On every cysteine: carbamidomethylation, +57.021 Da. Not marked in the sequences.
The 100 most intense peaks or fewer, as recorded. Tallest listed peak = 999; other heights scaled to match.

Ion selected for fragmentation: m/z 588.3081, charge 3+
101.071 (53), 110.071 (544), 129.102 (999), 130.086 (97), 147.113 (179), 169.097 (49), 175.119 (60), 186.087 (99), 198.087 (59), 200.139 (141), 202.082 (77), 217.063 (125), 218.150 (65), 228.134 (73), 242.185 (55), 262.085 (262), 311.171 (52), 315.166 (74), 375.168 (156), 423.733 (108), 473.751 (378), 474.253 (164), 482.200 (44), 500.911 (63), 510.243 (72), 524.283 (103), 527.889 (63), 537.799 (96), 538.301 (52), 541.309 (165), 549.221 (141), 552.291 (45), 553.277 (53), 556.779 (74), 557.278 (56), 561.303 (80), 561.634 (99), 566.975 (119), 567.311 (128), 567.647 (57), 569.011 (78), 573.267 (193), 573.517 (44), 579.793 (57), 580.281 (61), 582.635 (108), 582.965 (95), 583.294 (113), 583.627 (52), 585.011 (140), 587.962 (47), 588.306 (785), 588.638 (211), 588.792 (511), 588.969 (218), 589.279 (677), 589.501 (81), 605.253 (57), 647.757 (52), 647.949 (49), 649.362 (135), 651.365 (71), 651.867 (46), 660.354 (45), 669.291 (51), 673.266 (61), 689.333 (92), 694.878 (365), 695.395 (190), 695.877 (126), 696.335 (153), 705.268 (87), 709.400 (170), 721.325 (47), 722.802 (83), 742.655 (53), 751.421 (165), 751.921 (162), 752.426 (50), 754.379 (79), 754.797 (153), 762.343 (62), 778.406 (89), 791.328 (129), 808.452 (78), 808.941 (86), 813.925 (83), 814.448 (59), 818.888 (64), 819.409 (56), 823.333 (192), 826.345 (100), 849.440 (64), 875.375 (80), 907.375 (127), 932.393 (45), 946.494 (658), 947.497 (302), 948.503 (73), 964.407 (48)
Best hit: M(+15.99)NLSNLKPAEGSTKTR
Estimated confidence: 0.99
Calculated mass: 1761.9043 Da | Mass error: -1.1 ppm | Bonds covered: 9 of 15 | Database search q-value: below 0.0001 | Order taken from the database: M1-N2, N5-L6, G11-T15
Ion assignments: 175.119 y1 | 198.087 b2-64 | 262.085 b2 | 311.171 b3-64 | 315.166 internal NLS | 375.168 b3 | 473.751 y9(2+) | 474.253 y9(2+)+i | 537.799 y10(2+) | 538.301 y10(2+)+i | 566.975 p-64(3+) | 567.311 p-64(3+)+i | 567.647 p-64(3+)+2i | 582.635 p-17(3+) | 582.965 p-17(3+)+i | 583.294 p-17(3+)+2i | 583.627 p-17(3+)+3i | 588.306 p(3+) | 588.638 p(3+)+i | 588.969 p(3+)+2i | 649.362 y6 | 651.365 y12(2+) | 651.867 y12(2+)+i | 689.333 b6 | 694.878 y13(2+) | 751.421 y14(2+) | 751.921 y14(2+)+i | 752.426 y14(2+)+2i | 778.406 y7 | 849.440 y8 | 946.494 y9 | 947.497 y9+i | 948.503 y9+2i

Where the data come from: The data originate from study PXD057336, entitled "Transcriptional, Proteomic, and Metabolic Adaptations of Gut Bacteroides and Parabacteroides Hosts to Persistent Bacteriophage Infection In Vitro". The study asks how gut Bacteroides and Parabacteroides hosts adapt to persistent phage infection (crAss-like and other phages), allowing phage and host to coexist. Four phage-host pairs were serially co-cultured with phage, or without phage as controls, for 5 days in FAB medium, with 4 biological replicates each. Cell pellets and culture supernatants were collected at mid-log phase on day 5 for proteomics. Protease used: trypsin. These are HCD spectra acquired on Orbitrap Exploris 480.